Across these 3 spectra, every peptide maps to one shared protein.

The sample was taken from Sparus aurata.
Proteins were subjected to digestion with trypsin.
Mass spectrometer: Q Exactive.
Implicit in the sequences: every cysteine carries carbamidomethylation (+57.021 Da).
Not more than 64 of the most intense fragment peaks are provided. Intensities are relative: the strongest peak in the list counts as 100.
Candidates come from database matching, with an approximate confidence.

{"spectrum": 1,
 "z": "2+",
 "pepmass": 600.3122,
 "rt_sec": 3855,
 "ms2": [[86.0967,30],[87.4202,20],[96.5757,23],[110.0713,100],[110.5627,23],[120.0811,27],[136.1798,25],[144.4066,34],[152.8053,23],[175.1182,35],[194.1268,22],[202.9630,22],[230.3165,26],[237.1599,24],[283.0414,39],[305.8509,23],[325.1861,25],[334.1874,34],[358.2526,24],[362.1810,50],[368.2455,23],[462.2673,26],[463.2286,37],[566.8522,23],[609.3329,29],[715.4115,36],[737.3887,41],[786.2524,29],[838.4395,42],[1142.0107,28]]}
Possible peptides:
1. [Gln->pyro-Glu]-QIHTQFSSLR | secure
Peak identities: immonium L/I (86.0967), immonium H (110.0713), immonium F (120.0811), y1+ (175.1182), a3+ (334.1874), b3+ (362.1810), y4+ (462.2673), b4+ (463.2286), y5+ (609.3329), y6+ (737.3887), y7+ (838.4395)

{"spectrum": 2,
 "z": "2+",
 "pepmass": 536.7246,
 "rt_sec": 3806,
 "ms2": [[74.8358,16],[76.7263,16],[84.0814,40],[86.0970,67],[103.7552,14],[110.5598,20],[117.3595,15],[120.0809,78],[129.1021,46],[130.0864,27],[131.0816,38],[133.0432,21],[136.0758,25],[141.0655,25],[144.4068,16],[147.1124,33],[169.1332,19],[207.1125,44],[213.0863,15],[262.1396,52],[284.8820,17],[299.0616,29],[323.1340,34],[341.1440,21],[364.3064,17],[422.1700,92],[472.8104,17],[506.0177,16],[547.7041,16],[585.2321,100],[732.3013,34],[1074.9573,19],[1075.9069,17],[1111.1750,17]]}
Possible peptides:
1. [Gln->pyro-Glu]-QAASFYCDK | secure
Peak identities: immonium K-NH3 (84.0814), immonium F (120.0809), y1-H2O+ (129.1021), y1-NH3+ (130.0864), immonium C(cam) (133.0432), immonium Y (136.0758), y1+ (147.1124), y2+ (262.1396), b4-H2O+ (323.1340), b4+ (341.1440), y3+ (422.1700), y4+ (585.2321), y5+ (732.3013)

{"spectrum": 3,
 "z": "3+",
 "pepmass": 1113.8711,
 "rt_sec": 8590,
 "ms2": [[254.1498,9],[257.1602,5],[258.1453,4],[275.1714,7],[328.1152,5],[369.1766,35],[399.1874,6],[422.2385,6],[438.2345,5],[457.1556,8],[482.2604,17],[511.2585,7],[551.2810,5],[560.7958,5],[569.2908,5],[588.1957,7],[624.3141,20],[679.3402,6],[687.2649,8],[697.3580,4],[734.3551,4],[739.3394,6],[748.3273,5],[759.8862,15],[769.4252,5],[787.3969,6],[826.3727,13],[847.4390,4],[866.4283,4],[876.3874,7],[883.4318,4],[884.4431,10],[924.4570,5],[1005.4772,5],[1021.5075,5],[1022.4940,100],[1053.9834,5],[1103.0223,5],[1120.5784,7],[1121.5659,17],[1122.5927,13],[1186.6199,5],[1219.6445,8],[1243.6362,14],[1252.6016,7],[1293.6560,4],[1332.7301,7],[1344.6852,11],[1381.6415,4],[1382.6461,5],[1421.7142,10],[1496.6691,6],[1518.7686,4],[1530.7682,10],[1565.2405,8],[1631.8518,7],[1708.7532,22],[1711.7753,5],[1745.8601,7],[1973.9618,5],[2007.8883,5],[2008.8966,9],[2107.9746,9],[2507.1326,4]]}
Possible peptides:
1. LPPGGLSFIDHVVGNQPDDEMVPVSDWYQK | secure
Peak identities: y2-H2O+ (257.1602), y2-NH3+ (258.1453), y2+ (275.1714), internal PDD (328.1152), internal PVSD (399.1874), b5+ (422.2385), y3+ (438.2345), internal PDDE (457.1556), internal PDDEM (588.1957), y4+ (624.3141), internal PDDEMV (687.2649), y5+ (739.3394), internal PVSDWY (748.3273), b8+ (769.4252), y6+ (826.3727), y8+ (1022.4940), y18++ (1053.9834), y9+ (1121.5659), y10+ (1252.6016), b13+ (1332.7301), y11+ (1381.6415), y11+ M+1 (1382.6461), y12+ (1496.6691), y28++ (1565.2405), b16+ (1631.8518), y14+ (1708.7532), y17+ (2007.8883), y17+ M+1 (2008.8966)

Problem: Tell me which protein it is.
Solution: 4-hydroxyphenylpyruvate dioxygenase (hpda, A0A671TRB6).

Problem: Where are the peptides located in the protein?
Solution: QAASFYCDK (31-39), LPPGGLSFIDHVVGNQPDDEMVPVSDWYQK (174-203), QIHTQFSSLR (217-226).

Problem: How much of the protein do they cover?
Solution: 12% of the protein: 49 of 395 residues.